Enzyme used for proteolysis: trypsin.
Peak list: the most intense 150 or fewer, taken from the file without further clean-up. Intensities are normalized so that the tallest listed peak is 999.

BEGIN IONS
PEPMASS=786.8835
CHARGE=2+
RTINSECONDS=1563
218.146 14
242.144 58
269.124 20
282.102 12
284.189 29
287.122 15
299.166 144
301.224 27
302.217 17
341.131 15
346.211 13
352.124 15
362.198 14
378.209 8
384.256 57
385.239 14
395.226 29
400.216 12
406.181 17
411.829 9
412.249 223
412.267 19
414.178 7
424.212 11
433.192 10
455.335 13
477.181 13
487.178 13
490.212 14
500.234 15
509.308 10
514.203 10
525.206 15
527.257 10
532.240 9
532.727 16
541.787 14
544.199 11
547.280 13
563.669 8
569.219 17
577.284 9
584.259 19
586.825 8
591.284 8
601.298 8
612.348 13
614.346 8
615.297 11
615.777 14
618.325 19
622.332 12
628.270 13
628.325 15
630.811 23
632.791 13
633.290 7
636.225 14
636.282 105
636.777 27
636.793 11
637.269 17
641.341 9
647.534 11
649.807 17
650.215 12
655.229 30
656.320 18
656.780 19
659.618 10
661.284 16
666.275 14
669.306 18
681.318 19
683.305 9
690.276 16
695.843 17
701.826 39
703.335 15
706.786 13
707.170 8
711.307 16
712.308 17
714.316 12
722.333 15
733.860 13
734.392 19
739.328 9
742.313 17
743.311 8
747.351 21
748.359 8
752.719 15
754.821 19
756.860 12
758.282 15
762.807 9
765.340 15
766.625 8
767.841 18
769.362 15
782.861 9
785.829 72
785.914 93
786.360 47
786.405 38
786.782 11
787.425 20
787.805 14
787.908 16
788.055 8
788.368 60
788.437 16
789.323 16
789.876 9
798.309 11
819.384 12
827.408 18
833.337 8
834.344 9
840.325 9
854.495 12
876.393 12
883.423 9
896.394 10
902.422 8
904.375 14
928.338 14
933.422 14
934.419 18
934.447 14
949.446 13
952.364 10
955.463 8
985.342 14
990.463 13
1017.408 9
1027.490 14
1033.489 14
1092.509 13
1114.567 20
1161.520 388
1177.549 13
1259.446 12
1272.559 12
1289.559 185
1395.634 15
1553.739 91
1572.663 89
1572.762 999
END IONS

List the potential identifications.
LGIQPMGEEASNQAK (99%)

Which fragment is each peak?
218.15 (y2); 346.21 (y3); 547.28 (y5); 618.33 (y6); 747.35 (y7); 876.39 (y8); 933.42 (y9); 532.73 (y10++); 1161.52 (y11); 1289.56 (y12); 701.83 (y13++); 284.19 (b3); 412.25 (b4); 509.31 (b5); 601.30 (y6-NH3); 1272.56 (y12-NH3); 636.28 (y12-H2O++); 395.23 (b4-NH3); 622.33 (b6-H2O); 384.26 (a4); 299.17 (internal-GIQ); 414.18 (internal-QPMG); 544.20 (internal-PMGEE); 748.36 (y7 isotope)